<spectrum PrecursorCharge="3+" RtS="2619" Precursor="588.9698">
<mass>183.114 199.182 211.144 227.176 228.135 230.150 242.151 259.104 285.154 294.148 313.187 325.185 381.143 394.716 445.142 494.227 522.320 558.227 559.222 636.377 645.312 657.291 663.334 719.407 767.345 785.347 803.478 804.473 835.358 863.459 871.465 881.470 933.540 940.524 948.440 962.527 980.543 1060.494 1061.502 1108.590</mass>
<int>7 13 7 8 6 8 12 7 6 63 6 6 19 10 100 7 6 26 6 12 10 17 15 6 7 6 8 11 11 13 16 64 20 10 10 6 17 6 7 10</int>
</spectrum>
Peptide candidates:
1. IPTPLNTSGVQVIC(triox)M(ox)K (80%)
Observed mass: 1763.888 Da
Peak assignments:
294.148: y2
445.142: y3
558.227: y4
657.291: y5
785.347: y6
211.144: b2
522.320: b5
636.377: b6
881.470: b9
980.543: b10
1108.590: b11
230.150: y2-CH4SO
381.143: y3-CH4SO
494.227: y4-CH4SO
719.407: b7-H2O
863.459: b9-H2O
962.527: b10-H2O
228.135: LN internal
285.154: GVQ internal
325.185: PLN internal

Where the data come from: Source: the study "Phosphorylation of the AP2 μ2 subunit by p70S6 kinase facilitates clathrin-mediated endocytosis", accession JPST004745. Origin (species): Rattus rattus. The study asks whether p70S6 kinase phosphorylates the μ2 subunit (Ap2m1) of the endocytic adaptor complex AP2. Conditions of this sample: treatment: vehicle (DMSO). The digest was prepared with trypsin. Spectra were acquired by HCD fragmentation; the instrument was LTQ Orbitrap Elite.